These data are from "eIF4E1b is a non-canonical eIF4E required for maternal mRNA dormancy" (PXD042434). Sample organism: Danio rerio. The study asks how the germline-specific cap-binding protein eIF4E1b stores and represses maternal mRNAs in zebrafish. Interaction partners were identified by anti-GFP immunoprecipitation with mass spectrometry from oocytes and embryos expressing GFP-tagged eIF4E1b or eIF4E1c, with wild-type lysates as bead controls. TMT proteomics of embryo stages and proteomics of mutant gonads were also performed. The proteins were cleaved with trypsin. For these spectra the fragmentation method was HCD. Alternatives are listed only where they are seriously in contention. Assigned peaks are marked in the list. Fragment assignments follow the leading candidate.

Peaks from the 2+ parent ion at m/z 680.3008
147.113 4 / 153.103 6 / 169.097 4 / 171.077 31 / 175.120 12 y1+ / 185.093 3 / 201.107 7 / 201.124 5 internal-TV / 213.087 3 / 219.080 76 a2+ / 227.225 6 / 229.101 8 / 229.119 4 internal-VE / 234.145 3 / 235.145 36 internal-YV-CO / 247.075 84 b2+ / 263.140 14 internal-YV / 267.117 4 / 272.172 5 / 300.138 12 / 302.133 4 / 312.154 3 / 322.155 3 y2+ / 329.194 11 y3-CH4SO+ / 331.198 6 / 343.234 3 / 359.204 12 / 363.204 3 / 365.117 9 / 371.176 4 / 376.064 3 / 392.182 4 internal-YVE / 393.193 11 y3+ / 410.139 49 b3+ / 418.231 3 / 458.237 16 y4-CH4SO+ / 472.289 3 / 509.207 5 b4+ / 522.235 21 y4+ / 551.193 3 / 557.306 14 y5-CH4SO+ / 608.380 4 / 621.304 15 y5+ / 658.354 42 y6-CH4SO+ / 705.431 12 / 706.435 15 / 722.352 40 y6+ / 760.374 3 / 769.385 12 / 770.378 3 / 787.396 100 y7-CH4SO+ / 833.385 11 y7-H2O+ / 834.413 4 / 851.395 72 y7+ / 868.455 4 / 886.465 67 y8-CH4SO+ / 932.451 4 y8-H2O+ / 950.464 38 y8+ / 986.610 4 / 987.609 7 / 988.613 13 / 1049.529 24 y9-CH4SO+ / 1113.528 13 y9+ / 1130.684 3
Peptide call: DMYVETVEAM(ox)R (99%)
Modified residues: oxidation on M10
Molecular formula: C56H90N14O21S2
Bond coverage: 9 of 10
Species: Danio rerio
Neutral mass: 1358.587 Da